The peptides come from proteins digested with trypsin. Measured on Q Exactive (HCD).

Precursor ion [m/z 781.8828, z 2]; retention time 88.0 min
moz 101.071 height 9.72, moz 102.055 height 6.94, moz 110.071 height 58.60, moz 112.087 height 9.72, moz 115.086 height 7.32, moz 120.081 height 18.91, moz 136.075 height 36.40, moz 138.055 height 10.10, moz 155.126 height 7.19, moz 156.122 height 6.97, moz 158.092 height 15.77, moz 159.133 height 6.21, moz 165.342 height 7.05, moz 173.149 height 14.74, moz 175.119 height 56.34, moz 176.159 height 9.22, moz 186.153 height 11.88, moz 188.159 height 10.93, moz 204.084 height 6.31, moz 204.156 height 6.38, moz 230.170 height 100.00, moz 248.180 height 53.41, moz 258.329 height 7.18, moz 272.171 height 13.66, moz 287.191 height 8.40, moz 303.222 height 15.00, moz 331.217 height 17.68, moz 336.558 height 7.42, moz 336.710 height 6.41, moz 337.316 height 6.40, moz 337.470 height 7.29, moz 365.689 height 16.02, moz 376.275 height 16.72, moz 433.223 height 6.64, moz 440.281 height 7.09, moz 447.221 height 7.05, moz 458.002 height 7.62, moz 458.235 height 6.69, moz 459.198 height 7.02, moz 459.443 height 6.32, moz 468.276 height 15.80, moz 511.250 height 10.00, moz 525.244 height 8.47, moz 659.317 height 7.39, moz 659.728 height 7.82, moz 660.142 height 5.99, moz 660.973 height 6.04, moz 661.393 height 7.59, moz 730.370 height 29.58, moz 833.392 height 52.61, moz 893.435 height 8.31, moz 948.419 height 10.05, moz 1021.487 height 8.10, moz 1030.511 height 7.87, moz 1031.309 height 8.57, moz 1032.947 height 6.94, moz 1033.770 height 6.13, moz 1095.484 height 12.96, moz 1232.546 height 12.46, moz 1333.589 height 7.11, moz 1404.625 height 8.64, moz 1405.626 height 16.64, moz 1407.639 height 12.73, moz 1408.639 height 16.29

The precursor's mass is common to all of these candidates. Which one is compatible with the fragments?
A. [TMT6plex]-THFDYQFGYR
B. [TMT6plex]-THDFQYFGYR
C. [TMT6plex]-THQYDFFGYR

It is A, [TMT6plex]-THFDYQFGYR.

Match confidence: very high
Interpreted peaks:
101.071: Imm-Q
110.071: Imm-H
112.087: Imm-R-NH3
120.081: Imm-F
136.075: Imm-Y
158.092: y1-NH3
175.119: y1
230.170: whole tag
303.222: a1
331.217: b1
440.281: a2
447.221: b5^2+
468.276: b2
511.250: b6^2+
525.244: y4-NH3
730.370: b4
833.392: y6
893.435: b5
948.419: y7
1021.487: b6
1095.484: y8
1232.546: y9